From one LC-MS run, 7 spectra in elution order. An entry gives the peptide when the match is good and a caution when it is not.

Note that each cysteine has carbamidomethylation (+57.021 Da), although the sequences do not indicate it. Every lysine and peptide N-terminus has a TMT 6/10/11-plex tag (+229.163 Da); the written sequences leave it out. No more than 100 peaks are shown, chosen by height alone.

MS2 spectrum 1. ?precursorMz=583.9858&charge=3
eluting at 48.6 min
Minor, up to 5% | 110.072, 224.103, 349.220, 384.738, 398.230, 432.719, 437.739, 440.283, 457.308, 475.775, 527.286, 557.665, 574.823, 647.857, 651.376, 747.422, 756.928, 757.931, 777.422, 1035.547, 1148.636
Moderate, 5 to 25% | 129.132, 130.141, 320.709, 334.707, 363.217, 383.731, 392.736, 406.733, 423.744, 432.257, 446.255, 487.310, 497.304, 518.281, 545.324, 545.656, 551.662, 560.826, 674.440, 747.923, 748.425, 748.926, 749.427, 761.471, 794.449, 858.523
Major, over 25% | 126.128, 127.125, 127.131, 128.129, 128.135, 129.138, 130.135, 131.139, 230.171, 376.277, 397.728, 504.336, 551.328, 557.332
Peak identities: 551.328 is precursor-H3PO4^3, 397.728 is b7-H3PO4^2, 128.135 is reporter, 130.135 is reporter, 129.138 is reporter, 127.131 is reporter, 126.128 is reporter, 131.139 is reporter, 230.171 is whole tag, 128.129 is reporter, 127.125 is reporter, 504.336 is y2, 376.277 is y1, 129.132 is reporter, 858.523 is y6, 674.440 is y4, 497.304 is b3-NH3, 363.217 is b6^2, 334.707 is b5^2, 794.449 is b7-H3PO4, 761.471 is y5, 446.255 is b8-H3PO4^2, 518.281 is b10-H3PO4^2, 551.662 is precursor-H3PO4^3 M+1, 487.310 is y2-NH3, 130.141 is reporter, 398.230 is b7-H3PO4^2 M+1, 651.376 is b5-NH3, 574.823 is b11-H3PO4^2, 440.283 is b2-NH3, 1035.547 is b10-H3PO4, 1148.636 is b11-H3PO4, 457.308 is b2
Call: ARGPGGS[+79.9663]PSGLQK, probability 0.99
Mods: phosphorylation on S7
Theoretical neutral mass: 1748.9340 Da
Organism: Mus musculus

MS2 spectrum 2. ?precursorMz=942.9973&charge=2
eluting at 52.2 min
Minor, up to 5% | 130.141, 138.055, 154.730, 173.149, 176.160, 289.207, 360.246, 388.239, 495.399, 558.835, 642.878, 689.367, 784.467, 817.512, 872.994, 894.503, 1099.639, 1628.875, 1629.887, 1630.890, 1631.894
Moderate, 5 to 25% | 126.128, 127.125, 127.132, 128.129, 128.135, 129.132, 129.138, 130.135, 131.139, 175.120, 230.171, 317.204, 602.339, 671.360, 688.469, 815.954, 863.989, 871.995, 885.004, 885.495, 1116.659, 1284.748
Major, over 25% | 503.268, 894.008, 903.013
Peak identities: 894.008 is precursor-H3PO4^2, 503.268 is b3, 126.128 is reporter, 230.171 is whole tag, 127.125 is reporter, 671.360 is b5-H3PO4, 1116.659 is y8, 128.135 is reporter, 130.135 is reporter, 127.132 is reporter, 131.139 is reporter, 129.138 is reporter, 129.132 is reporter, 175.120 is y1, 128.129 is reporter, 688.469 is y4, 1284.748 is y10-H3PO4, 317.204 is b1, 602.339 is b4, 1099.639 is y8-NH3, 642.878 is y10-H3PO4^2, 894.503 is precursor-H3PO4^2 M+1, 558.835 is y8^2, 289.207 is a1, 817.512 is y5, 360.246 is a2, 130.141 is reporter, 388.239 is b2
Call: SADVS[+79.9663]PTTEGVKR, probability 0.99
Mods: phosphorylation on S5
Theoretical neutral mass: 1883.9760 Da

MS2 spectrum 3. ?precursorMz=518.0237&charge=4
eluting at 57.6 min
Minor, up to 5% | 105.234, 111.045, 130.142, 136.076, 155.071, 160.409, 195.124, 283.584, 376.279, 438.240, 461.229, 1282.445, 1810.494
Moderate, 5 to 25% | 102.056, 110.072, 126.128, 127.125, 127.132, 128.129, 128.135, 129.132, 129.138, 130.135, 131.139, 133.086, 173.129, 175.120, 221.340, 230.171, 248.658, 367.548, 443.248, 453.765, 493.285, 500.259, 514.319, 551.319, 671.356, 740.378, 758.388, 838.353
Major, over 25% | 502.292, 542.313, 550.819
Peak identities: 550.819 is y8^2, 502.292 is y7^2, 542.313 is b4-H3PO4, 127.125 is reporter, 443.248 is b3-H3PO4, 127.132 is reporter, 129.138 is reporter, 130.135 is reporter, 126.128 is reporter, 102.056 is immonium E, 230.171 is whole tag, 175.120 is y1, 128.135 is reporter, 838.353 is b6-H2O, 131.139 is reporter, 128.129 is reporter, 758.388 is b6-H3PO4, 129.132 is reporter, 671.356 is b5-H3PO4, 367.548 is y8^3, 493.285 is y7-H2O^2, 551.319 is y8^2 M+1, 453.765 is y6^2, 130.142 is reporter
Call: GSS[+79.9663]VESLPPTSEGKR, probability 0.50 or GS[+79.9663]SVESLPPTSEGKR, probability 0.45
Organism: Mus musculus

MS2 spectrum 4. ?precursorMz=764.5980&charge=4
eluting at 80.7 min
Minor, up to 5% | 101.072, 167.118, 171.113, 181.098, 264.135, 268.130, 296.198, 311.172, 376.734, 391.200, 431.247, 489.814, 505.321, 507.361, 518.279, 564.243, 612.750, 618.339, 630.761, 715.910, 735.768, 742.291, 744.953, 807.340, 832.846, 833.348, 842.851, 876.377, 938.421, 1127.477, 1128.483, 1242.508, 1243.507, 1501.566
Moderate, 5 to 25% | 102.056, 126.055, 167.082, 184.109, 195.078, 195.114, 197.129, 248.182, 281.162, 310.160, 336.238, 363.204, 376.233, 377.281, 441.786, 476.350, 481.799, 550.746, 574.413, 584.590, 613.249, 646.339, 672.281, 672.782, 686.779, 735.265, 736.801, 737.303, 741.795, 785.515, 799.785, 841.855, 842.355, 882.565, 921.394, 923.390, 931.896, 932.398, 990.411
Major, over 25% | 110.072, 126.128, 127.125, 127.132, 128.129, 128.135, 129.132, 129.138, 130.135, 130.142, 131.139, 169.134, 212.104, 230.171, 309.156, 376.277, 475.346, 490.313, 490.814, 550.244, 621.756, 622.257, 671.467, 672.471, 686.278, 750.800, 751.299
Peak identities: 671.467 is y4, 490.313 is y7^2, 475.346 is y2, 376.277 is y1, 129.138 is reporter, 127.132 is reporter, 230.171 is whole tag, 129.132 is reporter, 128.135 is reporter, 130.135 is reporter, 490.814 is y7^2 M+1, 309.156 is PPN internal, 212.104 is PN internal, 621.756 is b9-H3PO4^2, 128.129 is reporter, 127.125 is reporter, 126.128 is reporter, 750.800 is b11-H3PO4^2, 131.139 is reporter, 672.471 is y4 M+1, 130.142 is reporter, 110.072 is immonium H, 751.299 is b11-H3PO4^2 M+1, 686.278 is b10-H3PO4^2, 622.257 is b9-H3PO4^2 M+1, 169.134 is PV-CO internal, 686.779 is b10-H3PO4^2 M+1, 336.238 is y4^2, 574.413 is y3, 197.129 is PV internal, 785.515 is y5, 184.109 is PN-CO internal, 921.394 is b6, 799.785 is b11^2, 882.565 is y6, 195.114 is PP internal, 646.339 is b4, 441.786 is y6^2, 476.350 is y2 M+1, 990.411 is b7-H3PO4, 102.056 is immonium E, 481.799 is y7-NH3^2, 310.160 is PPN internal M+1, 377.281 is y1 M+1, 735.265 is b10^2, 296.198 is PVV internal, 167.118 is PP-CO internal, 618.339 is a4, 564.243 is b8-H3PO4^2, 735.768 is b10^2 M+1, 807.340 is b12-H3PO4^2, 431.247 is b2, 1242.508 is b9-H3PO4, 101.072 is immonium Q, 1127.477 is b8-H3PO4, 1243.507 is b9-H3PO4 M+1, 311.172 is NPV internal, 1128.483 is b8-H3PO4 M+1, 518.279 is b3
Call: SNSQCDS[+79.9663]HDEEIS[+79.9663]PTPPNPVVK, probability 0.80 or SNSQCDS[+79.9663]HDEEISPT[+79.9663]PPNPVVK, probability 0.20
Organism: Mus musculus

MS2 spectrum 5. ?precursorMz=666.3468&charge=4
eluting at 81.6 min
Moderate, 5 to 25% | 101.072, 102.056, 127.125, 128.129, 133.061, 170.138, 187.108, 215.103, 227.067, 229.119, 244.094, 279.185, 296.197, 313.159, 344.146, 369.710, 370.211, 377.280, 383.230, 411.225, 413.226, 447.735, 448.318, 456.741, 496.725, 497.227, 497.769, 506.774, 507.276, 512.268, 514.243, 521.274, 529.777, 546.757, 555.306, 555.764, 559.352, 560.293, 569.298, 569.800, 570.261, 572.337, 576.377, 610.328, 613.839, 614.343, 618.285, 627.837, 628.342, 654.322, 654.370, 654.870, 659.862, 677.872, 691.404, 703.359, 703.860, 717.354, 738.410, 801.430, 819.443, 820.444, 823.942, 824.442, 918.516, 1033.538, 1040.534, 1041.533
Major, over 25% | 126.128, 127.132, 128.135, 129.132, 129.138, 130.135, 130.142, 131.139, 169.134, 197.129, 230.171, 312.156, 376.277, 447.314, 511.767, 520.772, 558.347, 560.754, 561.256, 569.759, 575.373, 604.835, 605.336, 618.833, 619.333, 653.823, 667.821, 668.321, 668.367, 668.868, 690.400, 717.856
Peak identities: 312.156 is PVD internal, 376.277 is y1, 447.314 is y2, 169.134 is PV-CO internal, 560.754 is b8-H2O^2, 520.772 is b8-H3PO4^2, 618.833 is b10-H3PO4^2, 619.333 is b10-H3PO4^2 M+1, 561.256 is b8-H2O^2 M+1, 197.129 is PV internal, 569.759 is b8^2, 129.138 is reporter, 690.400 is y4, 130.135 is reporter, 126.128 is reporter, 668.868 is b11-H3PO4^2 M+1, 230.171 is whole tag, 130.142 is reporter, 131.139 is reporter, 668.367 is b11-H3PO4^2, 127.132 is reporter, 575.373 is y3, 128.135 is reporter, 558.347 is y3-NH3, 129.132 is reporter, 717.856 is b11^2 M+1, 569.298 is b9-H3PO4^2, 187.108 is VD-CO internal, 521.274 is b8-H3PO4^2 M+1, 717.354 is b11^2, 128.129 is reporter, 570.261 is b8^2 M+1, 127.125 is reporter, 569.800 is b9-H3PO4^2 M+1, 819.443 is y5, 824.442 is b14-H3PO4^2 M+1, 411.225 is VPVD internal, 369.710 is b5-H3PO4^2, 448.318 is y2 M+1, 377.280 is y1 M+1, 313.159 is PVD internal M+1, 496.725 is b7-H2O^2, 1040.534 is b8-H3PO4, 101.072 is immonium Q, 691.404 is y4 M+1, 244.094 is DQ internal, 572.337 is b3, 215.103 is VD internal, 823.942 is b14-H3PO4^2, 497.227 is b7-H2O^2 M+1, 102.056 is immonium E, 1033.538 is y7, 559.352 is y3-NH3 M+1, 413.226 is b6-H3PO4^2, 576.377 is y3 M+1, 801.430 is y5-H2O, 738.410 is b5-H3PO4, 1041.533 is b8-H3PO4 M+1, 618.285 is b9^2, 296.197 is PVV internal, 820.444 is y5 M+1, 456.741 is b7-H3PO4^2, 555.306 is b3-NH3, 370.211 is b5-H3PO4^2 M+1, 170.138 is PV-CO internal M+1, 229.119 is VE internal, 918.516 is y6, 344.146 is DVE internal
Call: GREPS[+79.9663]SSQPVVPVDVEDQAK, probability 0.98
Mods: phosphorylation on S5
Theoretical neutral mass: 2661.3417 Da
Organism: Mus musculus

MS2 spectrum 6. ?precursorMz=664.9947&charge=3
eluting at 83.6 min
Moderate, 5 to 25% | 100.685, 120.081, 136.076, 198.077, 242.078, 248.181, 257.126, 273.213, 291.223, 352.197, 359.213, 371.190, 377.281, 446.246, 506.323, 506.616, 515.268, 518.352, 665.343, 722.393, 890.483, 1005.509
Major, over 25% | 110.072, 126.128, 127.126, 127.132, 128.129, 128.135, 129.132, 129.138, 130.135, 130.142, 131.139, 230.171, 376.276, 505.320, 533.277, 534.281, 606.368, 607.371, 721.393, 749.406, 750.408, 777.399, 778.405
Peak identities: 533.277 is b3, 777.399 is b5, 127.132 is reporter, 130.135 is reporter, 129.138 is reporter, 778.405 is b5 M+1, 127.126 is reporter, 128.135 is reporter, 128.129 is reporter, 230.171 is whole tag, 606.368 is y3, 126.128 is reporter, 749.406 is a5, 376.276 is y1, 129.132 is reporter, 131.139 is reporter, 534.281 is b3 M+1, 130.142 is reporter, 505.320 is y2, 750.408 is a5 M+1, 721.393 is y4, 607.371 is y3 M+1, 515.268 is b3-H2O, 506.323 is y2 M+1, 377.281 is y1 M+1, 722.393 is y4 M+1, 446.246 is b2, 359.213 is b1, 890.483 is b6, 352.197 is y4-H2O^2, 120.081 is immonium F, 1005.509 is y7-H3PO4
Call: ESSPFINS[+79.9663]TDTEK, probability 0.70 or ESSPFINST[+79.9663]DTEK, probability 0.30
Organism: Mus musculus

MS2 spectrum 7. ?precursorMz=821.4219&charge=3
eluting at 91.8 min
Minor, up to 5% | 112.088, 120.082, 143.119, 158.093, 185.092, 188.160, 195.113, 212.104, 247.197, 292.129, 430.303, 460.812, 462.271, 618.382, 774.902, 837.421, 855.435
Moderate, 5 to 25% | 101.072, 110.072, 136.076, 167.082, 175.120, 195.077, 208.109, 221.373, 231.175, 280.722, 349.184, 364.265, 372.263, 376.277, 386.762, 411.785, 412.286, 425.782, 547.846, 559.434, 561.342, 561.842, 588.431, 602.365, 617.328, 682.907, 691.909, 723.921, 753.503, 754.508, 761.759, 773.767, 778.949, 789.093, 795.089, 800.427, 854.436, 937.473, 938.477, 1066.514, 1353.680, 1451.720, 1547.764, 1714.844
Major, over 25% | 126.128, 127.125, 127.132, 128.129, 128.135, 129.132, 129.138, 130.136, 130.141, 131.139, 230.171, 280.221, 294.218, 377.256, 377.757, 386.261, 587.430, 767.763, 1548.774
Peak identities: 377.256 is b3-H3PO4^2, 129.138 is reporter, 230.171 is whole tag, 128.135 is reporter, 129.132 is reporter, 128.129 is reporter, 130.136 is reporter, 127.125 is reporter, 126.128 is reporter, 130.141 is reporter, 127.132 is reporter, 294.218 is b1^2, 587.430 is b1, 1548.774 is y14-CH4SO M+1, 131.139 is reporter, 377.757 is b3-H3PO4^2 M+1, 1547.764 is y14-CH4SO, 753.503 is b3-H3PO4, 175.120 is y1, 136.076 is immonium Y, 559.434 is a1, 561.342 is b7-H3PO4^2, 425.782 is b4-H3PO4^2, 937.473 is y8-CH4SO, 1066.514 is y9-CH4SO, 588.431 is b1 M+1, 938.477 is y8-CH4SO M+1, 854.436 is y7, 754.508 is b3-H3PO4 M+1, 349.184 is y3, 231.175 is whole tag M+1, 101.072 is immonium Q, 561.842 is b7-H3PO4^2 M+1, 855.435 is y7 M+1, 462.271 is y4, 112.088 is immonium R-NH3, 158.093 is y1-NH3
Call: KPS[+79.9663]PPSSLEM[+15.9949]YQTLSSR, probability 0.98
Mods: phosphorylation on S3 and oxidation on M10
Theoretical neutral mass: 2461.2330 Da
Organism: Mus musculus

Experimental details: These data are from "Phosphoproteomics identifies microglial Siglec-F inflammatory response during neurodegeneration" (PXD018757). The analysed material came from Mus musculus. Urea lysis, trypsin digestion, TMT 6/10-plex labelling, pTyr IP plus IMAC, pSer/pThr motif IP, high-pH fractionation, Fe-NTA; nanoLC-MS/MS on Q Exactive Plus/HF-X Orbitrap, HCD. Conditions of this sample: method: TMT labelled, phosphopeptide enrichment, LC-MS/MS. Peptides were generated by digestion with trypsin. Note that fragmentation was by HCD.